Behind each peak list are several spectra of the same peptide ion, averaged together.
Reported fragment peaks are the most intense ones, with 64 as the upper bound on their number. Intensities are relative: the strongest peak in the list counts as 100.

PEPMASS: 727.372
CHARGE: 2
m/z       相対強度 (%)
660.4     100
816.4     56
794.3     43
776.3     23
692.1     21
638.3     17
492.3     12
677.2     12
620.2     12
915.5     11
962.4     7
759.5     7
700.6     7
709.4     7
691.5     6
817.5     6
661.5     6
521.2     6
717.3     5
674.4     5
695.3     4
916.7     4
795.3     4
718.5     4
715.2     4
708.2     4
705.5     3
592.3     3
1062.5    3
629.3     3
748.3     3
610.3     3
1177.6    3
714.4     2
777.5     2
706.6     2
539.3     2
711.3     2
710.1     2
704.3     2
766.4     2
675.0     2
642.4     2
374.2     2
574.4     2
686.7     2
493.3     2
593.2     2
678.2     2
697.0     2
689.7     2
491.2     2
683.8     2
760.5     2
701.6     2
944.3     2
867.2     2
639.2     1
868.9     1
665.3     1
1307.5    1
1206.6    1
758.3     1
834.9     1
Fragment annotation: y4 492.3, y6 660.4, y7 759.5, y8 816.4, y9 915.5, y10 1062.5, y11 1177.6, b4 539.3, b5 638.3, b6 695.3, b7 794.3, b9 962.4, b11 1206.6, b4-H2O 521.2, b5-H2O 620.2, b6-H2O 677.2, b7-H2O 776.3, a5 610.3, y4 M+1 493.3, b5 M+1 639.2, y6 M+1 661.5, b6-H2O M+1 678.2, y7 M+1 760.5, b7 M+1 795.3, y8 M+1 817.5
Possible sequences:
1) EFDFVGVPAPFTK | very high
Formula: C71H100N14O19; Monoisotopic mass: 1452.7289 Da; Bond coverage: 8 of 12; Protein's organism: Schizosaccharomyces pombe; Residues the ladder does not order: E1-F2, P8-A9, P10-F11, T12-K13

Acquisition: Taxonomy: Schizosaccharomyces pombe. Fragmented using CID. Expect fragment mass errors of up to 0.5 m/z.